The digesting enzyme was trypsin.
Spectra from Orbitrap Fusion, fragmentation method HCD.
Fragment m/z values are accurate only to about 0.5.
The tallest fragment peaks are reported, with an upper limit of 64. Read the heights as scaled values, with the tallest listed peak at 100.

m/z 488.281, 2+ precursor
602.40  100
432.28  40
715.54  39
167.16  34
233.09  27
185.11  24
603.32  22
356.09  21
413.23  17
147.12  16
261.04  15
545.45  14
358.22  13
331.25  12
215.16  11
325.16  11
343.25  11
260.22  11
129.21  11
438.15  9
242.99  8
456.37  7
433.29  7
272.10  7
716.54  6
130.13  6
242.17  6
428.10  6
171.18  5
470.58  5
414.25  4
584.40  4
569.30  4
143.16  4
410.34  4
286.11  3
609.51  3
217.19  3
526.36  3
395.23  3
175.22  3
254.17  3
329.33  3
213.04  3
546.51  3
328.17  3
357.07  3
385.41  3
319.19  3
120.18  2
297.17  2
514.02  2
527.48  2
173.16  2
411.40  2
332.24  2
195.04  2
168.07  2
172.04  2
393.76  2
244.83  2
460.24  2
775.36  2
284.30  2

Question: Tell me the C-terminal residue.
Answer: Lysine, K.

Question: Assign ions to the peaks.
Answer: y1 = 147.12, y2 = 260.22, y3 = 331.25, y4 = 432.28, y5 = 545.45, y6 = 602.40, y7 = 715.54, y7 2+ = 358.22, b2 = 261.04, y1-H2O = 129.21, y2-H2O = 242.17, y6-H2O = 584.40, b2-H2O = 242.99, b3-H2O = 356.09, b4-H2O = 413.23, b5-H2O = 526.36, a2 = 233.09, b3-H2O iso1 = 357.07, y4 iso1 = 433.29, y5 iso1 = 546.51, y6 iso1 = 603.32, y7 iso1 = 716.54

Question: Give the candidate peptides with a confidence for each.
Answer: EMLGLTALK, probability 99%

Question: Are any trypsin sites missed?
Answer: The peptide contains none.

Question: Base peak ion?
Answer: For m/z 602.40, the assignment is y6: the last 6 residues (GLTALK), charge 1+.

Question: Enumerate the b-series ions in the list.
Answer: b2.

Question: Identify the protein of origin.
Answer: Tetratricopeptide repeat protein (KEC54_22720, A0AAX3WFA1), residues 171 to 179 (other genes whose proteins hold it: 1).